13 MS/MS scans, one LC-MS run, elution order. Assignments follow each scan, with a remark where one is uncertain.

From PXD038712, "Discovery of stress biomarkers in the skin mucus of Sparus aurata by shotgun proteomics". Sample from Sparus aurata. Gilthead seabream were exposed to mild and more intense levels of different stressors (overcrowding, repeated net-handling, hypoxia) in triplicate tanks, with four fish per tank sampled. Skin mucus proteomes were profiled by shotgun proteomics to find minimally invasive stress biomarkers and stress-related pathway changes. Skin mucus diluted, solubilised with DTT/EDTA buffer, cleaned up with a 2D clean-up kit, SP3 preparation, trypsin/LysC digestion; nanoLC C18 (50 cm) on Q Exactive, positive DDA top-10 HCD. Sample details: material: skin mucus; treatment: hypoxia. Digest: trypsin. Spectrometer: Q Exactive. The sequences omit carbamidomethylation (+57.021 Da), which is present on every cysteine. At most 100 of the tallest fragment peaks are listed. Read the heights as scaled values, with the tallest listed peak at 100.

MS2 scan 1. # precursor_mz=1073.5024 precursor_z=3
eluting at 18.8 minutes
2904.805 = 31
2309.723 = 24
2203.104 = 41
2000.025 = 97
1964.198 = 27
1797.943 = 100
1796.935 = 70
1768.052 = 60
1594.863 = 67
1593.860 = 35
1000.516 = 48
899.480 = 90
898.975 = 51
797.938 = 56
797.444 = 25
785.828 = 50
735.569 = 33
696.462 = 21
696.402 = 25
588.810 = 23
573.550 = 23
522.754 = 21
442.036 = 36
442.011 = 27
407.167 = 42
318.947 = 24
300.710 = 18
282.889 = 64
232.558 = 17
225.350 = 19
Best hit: none found

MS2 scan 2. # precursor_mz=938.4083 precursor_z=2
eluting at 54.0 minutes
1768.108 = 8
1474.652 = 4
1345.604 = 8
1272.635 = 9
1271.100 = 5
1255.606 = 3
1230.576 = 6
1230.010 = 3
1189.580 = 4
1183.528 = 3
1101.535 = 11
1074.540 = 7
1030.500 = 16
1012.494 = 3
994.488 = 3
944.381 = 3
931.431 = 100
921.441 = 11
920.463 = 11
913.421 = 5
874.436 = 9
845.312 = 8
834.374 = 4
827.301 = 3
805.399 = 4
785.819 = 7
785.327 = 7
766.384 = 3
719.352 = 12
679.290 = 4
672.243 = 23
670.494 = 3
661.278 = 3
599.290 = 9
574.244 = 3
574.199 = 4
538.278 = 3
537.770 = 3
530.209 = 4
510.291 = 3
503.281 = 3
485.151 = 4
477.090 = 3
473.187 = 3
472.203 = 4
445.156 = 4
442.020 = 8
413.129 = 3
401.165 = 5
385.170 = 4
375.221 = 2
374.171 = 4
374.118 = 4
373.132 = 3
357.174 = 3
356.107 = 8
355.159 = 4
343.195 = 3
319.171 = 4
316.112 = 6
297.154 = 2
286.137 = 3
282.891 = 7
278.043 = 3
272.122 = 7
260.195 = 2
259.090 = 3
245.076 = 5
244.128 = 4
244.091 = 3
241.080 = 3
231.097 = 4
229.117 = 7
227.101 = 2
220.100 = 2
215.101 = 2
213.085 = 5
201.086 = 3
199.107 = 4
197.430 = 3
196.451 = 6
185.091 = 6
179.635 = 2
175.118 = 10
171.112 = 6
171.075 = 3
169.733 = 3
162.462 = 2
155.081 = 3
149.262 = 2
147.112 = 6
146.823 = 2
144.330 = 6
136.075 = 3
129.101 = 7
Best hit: no reliable match

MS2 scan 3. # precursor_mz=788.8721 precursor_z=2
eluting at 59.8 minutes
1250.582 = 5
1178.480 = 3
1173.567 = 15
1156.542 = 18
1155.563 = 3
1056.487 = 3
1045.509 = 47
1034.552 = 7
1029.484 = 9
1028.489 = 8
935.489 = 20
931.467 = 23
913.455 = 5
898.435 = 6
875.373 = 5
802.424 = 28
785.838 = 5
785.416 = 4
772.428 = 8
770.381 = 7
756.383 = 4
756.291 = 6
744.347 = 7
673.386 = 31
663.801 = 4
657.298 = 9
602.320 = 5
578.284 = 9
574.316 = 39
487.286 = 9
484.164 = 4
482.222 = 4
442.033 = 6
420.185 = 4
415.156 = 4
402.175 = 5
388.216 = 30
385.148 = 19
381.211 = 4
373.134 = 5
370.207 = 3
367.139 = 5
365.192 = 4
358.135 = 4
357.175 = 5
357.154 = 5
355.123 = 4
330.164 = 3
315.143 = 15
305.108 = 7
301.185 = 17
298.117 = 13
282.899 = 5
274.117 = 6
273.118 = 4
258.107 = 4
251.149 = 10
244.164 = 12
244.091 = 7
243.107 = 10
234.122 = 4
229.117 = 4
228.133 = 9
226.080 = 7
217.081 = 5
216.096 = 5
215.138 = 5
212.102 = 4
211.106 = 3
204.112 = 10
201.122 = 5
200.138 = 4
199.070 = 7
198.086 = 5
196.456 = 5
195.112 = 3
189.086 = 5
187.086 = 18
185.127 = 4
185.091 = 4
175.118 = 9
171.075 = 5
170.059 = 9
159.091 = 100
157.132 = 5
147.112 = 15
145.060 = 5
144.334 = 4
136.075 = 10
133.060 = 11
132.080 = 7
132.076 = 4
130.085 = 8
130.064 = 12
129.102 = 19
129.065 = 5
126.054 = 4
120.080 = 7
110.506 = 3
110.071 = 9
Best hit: no confident match

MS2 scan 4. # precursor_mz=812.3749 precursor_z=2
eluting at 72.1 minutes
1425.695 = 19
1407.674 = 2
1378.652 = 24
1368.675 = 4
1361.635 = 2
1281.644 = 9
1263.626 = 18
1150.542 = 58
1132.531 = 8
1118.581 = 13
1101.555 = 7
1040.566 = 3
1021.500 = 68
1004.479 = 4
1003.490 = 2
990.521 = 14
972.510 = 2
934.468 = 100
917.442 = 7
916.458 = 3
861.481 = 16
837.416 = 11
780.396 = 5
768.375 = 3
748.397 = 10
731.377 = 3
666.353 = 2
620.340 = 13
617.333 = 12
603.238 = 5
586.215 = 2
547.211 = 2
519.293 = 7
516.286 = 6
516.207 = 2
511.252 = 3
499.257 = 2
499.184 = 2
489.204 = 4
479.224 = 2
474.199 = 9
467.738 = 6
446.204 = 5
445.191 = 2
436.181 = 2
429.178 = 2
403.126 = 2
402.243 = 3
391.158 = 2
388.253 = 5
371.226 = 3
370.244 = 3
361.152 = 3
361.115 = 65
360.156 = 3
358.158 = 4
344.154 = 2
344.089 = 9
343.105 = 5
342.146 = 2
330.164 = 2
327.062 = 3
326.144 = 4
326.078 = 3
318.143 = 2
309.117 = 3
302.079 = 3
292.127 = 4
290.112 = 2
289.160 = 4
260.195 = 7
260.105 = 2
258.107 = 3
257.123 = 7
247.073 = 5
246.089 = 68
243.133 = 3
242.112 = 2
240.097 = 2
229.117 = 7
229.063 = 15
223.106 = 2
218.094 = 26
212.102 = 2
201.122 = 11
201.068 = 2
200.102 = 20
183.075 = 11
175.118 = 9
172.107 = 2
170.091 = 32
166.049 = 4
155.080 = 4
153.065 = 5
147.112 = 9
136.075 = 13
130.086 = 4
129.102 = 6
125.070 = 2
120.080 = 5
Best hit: MDNVSINM[Oxidation]DNDVLK
Confidence: less likely
Annotation: {"y1-18": 129.102, "y1-17": 130.086, "y1": 147.112, "b2-18": 229.063, "b2": 247.073, "y2": 260.195, "b3-18": 343.105, "b3-17": 344.089, "b3": 361.115, "b5": 547.211, "y11": 1263.626}

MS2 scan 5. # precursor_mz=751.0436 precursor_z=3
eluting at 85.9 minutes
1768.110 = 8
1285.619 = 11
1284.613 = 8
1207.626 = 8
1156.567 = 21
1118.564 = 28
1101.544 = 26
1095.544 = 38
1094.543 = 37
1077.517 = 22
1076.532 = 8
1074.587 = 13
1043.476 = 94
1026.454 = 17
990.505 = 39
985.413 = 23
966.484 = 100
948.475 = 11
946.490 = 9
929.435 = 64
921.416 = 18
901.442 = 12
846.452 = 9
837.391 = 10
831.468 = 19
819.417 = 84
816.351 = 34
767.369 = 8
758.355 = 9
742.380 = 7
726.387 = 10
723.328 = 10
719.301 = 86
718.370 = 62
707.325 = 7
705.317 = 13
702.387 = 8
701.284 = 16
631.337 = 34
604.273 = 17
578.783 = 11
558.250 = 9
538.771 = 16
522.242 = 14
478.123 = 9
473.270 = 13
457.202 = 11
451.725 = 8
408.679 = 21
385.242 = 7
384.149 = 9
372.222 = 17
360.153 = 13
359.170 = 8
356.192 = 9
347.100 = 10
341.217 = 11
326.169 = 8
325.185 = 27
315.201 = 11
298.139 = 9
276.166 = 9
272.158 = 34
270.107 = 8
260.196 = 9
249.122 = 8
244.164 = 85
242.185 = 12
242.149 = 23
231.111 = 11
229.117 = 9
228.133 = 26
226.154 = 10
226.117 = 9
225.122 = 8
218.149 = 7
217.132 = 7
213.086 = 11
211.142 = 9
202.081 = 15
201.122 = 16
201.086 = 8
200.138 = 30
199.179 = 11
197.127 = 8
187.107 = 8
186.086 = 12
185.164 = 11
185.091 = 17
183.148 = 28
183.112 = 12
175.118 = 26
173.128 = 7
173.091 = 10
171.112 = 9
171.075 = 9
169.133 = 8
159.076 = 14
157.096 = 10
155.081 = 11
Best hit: no confident match

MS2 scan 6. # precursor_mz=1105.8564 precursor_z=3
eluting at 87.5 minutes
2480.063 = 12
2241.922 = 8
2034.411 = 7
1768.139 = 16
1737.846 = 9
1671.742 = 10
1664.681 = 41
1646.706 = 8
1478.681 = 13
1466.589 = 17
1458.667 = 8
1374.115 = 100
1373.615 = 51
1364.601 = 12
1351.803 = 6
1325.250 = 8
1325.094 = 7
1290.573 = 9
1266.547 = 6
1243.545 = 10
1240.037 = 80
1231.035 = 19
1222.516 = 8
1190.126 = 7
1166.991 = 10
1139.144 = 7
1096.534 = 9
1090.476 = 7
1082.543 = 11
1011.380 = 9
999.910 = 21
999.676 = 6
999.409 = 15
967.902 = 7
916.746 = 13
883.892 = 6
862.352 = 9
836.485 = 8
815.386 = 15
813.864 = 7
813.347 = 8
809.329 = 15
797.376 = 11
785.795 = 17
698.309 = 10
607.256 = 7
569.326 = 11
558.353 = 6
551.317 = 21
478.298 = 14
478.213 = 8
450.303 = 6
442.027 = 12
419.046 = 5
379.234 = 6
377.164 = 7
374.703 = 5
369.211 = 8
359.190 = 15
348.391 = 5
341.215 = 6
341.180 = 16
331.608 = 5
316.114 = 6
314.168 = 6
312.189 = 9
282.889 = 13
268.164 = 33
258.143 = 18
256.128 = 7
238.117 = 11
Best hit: no reliable match

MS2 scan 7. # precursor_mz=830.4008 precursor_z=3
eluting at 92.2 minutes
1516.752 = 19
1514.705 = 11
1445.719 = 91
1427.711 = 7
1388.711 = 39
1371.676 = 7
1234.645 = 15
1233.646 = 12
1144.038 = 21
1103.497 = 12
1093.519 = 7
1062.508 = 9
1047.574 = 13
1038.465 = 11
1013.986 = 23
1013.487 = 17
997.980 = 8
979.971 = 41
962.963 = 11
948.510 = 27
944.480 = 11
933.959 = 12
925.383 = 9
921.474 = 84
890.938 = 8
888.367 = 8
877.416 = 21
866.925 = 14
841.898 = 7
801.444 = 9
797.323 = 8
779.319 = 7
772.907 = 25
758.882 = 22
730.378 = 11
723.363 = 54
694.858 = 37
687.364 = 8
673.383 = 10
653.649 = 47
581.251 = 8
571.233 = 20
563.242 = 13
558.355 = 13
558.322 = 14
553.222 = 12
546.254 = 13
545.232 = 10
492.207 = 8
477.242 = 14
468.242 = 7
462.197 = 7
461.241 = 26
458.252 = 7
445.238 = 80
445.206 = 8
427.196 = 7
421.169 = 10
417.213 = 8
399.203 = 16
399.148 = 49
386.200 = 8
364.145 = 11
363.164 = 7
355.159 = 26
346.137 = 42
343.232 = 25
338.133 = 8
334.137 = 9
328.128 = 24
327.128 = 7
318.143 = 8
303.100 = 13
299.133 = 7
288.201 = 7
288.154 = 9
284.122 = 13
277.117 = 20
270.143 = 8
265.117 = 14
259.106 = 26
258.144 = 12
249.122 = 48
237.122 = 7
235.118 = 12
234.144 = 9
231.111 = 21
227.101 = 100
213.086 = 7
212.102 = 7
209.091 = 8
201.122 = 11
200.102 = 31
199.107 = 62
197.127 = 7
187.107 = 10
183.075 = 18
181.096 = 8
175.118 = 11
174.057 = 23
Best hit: EFSVTGSTYAPDGEVFQDSKPVK with an M+1 precursor
Confidence: highly likely
Annotation: {"a2": 249.122, "VTG internal": 258.144, "b2-18": 259.106, "SVT-18 internal": 270.143, "b2": 277.117, "APD internal": 284.122, "SVT internal": 288.154, "y3": 343.232, "b3-18": 346.137, "b3": 364.145, "PDGE internal": 399.148, "b4-18": 445.206, "b5-18": 546.254, "y5": 558.355, "y6": 673.383, "y13^2": 723.363, "y14^2": 758.882, "y7": 801.444, "y16^2": 890.938, "y8": 948.510, "y18^2": 962.963, "y19^2": 1013.487, "y19^2 isotope": 1013.986, "y9": 1047.574, "y11": 1233.646, "y11 isotope": 1234.645, "y13-18": 1427.711, "y13": 1445.719, "y14": 1516.752}

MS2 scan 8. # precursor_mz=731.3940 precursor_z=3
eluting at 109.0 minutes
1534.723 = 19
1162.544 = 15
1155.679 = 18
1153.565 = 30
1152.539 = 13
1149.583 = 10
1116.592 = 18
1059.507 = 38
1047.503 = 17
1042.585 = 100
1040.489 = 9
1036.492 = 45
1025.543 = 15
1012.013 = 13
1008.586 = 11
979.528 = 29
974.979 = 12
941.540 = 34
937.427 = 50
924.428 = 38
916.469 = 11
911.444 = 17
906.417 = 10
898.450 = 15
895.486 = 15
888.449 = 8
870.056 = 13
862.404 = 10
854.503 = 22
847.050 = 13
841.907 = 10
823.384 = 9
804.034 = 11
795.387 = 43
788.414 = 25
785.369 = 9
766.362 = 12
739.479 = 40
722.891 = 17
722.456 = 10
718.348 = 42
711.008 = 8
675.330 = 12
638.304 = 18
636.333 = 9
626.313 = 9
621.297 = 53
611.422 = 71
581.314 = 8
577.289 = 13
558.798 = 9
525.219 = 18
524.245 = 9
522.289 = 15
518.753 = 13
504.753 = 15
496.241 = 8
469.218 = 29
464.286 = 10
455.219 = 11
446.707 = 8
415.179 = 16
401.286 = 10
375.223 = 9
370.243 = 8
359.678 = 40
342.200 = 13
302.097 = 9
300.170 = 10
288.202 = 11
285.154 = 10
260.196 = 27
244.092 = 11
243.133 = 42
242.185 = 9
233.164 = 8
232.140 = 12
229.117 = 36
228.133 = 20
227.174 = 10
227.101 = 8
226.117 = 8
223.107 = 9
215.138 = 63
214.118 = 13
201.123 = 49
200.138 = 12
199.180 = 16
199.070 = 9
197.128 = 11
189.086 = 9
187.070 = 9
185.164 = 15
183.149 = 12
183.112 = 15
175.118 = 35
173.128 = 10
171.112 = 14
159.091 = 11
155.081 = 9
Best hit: no reliable match
Part of the spectrum fits: IEGDLKGPEVDIEGSEFDIK, 3+, precursor 730.70. Ions: b2 243.133, y2 260.196, y3 375.223, b4 415.179, y4 522.289, y7 795.387, y8 924.428, y10 1152.539, y14 1534.723

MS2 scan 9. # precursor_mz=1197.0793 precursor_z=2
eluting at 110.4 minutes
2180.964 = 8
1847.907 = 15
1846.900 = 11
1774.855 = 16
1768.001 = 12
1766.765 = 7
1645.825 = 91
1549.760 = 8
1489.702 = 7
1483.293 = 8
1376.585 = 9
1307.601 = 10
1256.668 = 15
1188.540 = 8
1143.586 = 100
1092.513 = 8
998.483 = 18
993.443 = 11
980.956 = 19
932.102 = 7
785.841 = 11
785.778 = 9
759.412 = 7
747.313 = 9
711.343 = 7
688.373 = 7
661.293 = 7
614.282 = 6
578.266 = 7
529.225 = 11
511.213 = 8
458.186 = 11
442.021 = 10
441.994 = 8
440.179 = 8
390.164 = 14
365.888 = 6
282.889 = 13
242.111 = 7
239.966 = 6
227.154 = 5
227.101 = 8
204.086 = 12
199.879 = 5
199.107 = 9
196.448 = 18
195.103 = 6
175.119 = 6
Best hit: no confident match

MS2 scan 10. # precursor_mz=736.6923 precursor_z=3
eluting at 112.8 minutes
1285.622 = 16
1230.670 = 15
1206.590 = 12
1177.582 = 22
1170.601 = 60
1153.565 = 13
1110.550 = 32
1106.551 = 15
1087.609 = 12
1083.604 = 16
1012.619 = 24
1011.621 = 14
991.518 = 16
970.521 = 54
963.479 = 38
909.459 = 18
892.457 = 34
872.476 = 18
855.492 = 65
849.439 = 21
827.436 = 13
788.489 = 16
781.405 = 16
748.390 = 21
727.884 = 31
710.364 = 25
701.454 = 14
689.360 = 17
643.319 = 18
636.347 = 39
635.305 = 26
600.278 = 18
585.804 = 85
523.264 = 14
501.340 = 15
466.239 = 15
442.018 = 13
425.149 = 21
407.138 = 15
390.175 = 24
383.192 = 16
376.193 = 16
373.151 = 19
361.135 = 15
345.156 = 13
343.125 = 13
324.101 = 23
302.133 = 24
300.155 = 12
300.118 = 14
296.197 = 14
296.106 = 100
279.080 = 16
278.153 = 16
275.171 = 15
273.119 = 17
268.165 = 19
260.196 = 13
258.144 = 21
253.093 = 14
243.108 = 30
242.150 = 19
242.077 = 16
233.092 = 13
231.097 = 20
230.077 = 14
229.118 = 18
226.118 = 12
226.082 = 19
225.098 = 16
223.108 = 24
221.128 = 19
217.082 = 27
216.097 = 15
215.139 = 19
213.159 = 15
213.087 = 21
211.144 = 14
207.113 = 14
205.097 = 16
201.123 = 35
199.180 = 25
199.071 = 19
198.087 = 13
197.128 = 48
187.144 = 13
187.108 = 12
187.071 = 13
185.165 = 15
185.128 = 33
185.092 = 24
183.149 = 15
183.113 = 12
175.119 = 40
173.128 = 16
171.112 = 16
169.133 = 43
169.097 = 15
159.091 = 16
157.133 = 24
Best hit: unassigned

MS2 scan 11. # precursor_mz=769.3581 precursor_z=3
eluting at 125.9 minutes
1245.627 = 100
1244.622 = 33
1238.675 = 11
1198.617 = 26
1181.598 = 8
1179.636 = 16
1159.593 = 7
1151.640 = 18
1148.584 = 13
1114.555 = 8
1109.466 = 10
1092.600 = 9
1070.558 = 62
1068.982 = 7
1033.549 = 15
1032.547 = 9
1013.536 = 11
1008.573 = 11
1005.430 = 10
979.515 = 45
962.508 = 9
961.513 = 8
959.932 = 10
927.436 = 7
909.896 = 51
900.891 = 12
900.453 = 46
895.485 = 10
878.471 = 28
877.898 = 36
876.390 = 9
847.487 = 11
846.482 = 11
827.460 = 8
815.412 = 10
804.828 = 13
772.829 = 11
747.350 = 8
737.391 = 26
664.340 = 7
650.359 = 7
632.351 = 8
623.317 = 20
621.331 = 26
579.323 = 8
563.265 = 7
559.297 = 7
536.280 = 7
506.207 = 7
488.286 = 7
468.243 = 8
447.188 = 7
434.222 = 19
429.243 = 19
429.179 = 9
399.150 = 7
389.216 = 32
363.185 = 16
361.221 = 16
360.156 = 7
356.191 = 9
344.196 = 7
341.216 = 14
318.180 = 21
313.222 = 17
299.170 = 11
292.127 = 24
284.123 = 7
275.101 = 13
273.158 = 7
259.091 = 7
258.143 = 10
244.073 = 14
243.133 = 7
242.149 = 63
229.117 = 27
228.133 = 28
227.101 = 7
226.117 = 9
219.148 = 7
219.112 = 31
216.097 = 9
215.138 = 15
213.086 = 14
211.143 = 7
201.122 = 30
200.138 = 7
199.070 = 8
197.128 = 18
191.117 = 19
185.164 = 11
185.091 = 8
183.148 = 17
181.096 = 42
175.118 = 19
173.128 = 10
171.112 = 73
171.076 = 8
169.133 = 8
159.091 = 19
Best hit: none found
Part of the spectrum fits: LGGLQGLYSAYIQR, 2+, precursor 769.92. Ions: b2 171.112, y1 175.118, b3 228.133, b4 341.216, y4 579.323, y5 650.359, y6 737.391, y7 900.453, y8 1013.536, y9 1070.558, y10 1198.617

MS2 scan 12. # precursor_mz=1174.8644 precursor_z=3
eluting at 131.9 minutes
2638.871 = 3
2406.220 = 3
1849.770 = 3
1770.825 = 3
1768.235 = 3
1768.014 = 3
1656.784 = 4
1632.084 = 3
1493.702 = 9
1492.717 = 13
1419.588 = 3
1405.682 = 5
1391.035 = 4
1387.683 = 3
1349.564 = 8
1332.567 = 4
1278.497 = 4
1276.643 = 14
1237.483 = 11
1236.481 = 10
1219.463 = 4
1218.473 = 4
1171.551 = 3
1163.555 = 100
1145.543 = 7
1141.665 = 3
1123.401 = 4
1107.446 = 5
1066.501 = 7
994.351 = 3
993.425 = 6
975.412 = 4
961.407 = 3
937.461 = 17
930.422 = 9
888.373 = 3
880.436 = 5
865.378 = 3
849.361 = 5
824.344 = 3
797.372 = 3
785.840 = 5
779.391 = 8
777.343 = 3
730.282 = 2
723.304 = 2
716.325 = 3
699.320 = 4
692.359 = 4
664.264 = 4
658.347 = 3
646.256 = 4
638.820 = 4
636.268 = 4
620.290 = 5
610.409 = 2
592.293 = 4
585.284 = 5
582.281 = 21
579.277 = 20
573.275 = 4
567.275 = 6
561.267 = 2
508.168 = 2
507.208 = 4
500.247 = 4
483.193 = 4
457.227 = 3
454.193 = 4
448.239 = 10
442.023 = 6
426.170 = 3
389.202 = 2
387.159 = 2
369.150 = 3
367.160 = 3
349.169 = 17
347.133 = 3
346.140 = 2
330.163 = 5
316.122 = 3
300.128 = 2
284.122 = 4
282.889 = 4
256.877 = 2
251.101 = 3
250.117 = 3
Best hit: unassigned

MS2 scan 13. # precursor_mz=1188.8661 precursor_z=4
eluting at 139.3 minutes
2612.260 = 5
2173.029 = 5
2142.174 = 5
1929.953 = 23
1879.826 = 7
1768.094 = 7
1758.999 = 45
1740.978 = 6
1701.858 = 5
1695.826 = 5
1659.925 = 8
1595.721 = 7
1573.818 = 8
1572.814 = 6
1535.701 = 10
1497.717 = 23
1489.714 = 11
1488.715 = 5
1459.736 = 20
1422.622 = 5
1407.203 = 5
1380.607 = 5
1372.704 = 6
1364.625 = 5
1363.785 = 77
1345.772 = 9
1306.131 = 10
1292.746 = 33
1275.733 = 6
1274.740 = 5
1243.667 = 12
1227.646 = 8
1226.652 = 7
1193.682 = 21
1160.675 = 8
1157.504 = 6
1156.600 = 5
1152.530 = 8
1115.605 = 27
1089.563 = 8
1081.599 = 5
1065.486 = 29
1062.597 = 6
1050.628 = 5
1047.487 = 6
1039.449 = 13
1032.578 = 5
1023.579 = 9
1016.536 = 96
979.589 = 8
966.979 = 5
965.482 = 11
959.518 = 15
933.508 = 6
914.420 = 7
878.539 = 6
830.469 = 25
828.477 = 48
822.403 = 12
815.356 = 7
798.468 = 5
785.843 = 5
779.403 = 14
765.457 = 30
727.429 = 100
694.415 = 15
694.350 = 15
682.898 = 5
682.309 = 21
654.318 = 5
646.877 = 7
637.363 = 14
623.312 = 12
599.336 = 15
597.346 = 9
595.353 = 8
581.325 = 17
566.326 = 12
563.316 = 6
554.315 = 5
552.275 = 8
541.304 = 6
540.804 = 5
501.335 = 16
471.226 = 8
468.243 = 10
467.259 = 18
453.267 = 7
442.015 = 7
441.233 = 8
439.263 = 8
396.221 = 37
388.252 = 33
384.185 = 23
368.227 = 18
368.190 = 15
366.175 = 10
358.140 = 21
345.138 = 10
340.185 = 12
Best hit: unidentified